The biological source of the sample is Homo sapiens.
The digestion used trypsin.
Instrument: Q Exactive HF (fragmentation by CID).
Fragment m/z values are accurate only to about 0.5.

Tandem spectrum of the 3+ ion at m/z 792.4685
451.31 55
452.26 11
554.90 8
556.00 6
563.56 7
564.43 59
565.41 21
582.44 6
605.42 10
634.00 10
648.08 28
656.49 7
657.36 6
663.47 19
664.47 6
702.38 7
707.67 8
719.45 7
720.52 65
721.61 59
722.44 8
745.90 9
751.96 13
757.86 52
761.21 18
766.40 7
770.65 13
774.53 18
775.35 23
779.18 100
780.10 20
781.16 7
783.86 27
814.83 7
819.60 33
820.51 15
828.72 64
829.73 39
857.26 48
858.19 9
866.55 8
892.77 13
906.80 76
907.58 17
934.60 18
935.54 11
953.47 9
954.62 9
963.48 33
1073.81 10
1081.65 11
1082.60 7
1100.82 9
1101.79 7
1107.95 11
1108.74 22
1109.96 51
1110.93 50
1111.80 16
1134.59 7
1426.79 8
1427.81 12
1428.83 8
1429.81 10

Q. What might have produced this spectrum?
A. (tmtpro)-K(tmtpro)ENQWFDVGVIK(tmtpro) (99%)

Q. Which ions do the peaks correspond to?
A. 451.31 (y_1), 564.43 (y_2), 663.47 (y_3), 720.52 (y_4), 819.60 (y_5), 934.60 (y_6), 1081.65 (y_7), 866.55 (b_2), 1108.74 (b_4), 554.90 (b_4²⁺), 648.08 (b_5²⁺), 779.18 (b_7²⁺), 828.72 (b_8²⁺), 857.26 (b_9²⁺), 906.80 (b_10²⁺), 963.48 (b_11²⁺), 452.26 (y_1 M+1), 565.41 (y_2 M+1), 664.47 (y_3 M+1), 820.51 (y_5 M+1), 935.54 (y_6 M+1), 1082.60 (y_7 M+1)

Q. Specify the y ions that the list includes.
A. y1, y2, y3, y4, y5, y6 and y7.

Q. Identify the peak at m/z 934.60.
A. m/z 934.60 corresponds to y_6, i.e. the last 6 residues (DVGVIK), charge 1+.

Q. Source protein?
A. Host cell factor 1 (HCFC1, P51610), residues 1808 to 1819.

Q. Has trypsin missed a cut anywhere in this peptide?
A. The chain stayed uncut after K1, which makes 1.